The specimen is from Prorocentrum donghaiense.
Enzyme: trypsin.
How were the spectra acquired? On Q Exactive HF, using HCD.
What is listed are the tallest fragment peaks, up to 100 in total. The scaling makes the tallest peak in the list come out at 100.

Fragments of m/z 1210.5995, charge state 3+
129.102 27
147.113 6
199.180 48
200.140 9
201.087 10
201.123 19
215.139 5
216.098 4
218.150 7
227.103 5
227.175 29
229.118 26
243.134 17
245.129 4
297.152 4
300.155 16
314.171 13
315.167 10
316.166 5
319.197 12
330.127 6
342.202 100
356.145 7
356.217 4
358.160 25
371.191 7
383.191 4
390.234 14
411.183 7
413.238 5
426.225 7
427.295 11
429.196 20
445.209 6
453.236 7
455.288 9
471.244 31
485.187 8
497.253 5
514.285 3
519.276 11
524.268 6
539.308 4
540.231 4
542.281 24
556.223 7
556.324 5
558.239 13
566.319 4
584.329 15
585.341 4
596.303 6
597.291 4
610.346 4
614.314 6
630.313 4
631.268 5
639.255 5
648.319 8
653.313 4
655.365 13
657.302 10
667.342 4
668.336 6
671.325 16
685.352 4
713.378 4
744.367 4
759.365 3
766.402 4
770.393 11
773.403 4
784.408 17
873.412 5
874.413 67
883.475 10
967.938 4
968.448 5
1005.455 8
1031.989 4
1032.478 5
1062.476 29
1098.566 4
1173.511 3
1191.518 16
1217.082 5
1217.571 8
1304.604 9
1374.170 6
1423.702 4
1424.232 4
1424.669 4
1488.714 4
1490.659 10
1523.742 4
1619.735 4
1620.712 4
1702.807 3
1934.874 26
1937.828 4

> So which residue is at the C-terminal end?
Lysine, written K.

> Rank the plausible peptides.
ILDLEAEVNTVVEAAKPFAEGEIEGMPEEEATAK (almost certain)

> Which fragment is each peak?
147.113 (y1 +K); 218.150 (y2 +A); 319.197 (y3 +T); 390.234 (y4 +A); 519.276 (y5 +E); 648.319 (y6 +E); 874.413 (y8 +PE); 1005.455 (y9 +M); 1062.476 (y10 +G); 1191.518 (y11 +E); 1304.604 (y12 +I); 1490.659 (y14 +GE); 1934.874 (y18); 967.938 (y18²⁺); 1031.989 (y19²⁺ +K); 1217.082 (y23²⁺); 1423.702 (y27²⁺); 1523.742 (y29²⁺ +AE); 227.175 (b2 +IL); 342.202 (b3 +D); 455.288 (b4 +L); 584.329 (b5 +E); 655.365 (b6 +A); 784.408 (b7 +E); 883.475 (b8 +V); 1098.566 (b10 +NT); 129.102 (y1-H2O); 200.140 (y2-H2O); 201.123 (y2-NH3); 630.313 (y6-H2O); 429.196 (y8-NH3²⁺); 1173.511 (y11-H2O); 566.319 (b5-H2O); 766.402 (b7-H2O); 199.180 (a2); 201.087 (int EA); 215.139 (int LE-CO); 216.098 (int NT); 227.103 (int PE); 229.118 (int LD); 243.134 (int LE); 245.129 (int PF); 300.155 (int AEV); 314.171 (int LEA); 315.167 (int VNT); 316.166 (int PFA); 330.127 (int EAE); 356.145 (int PEE); 358.160 (int DLE); 371.191 (int VEAA); 445.209 (int PFAE); 471.244 (int LDLE); 485.187 (int PEEE); 556.223 (int PEEEA); 631.268 (int PFAEGE)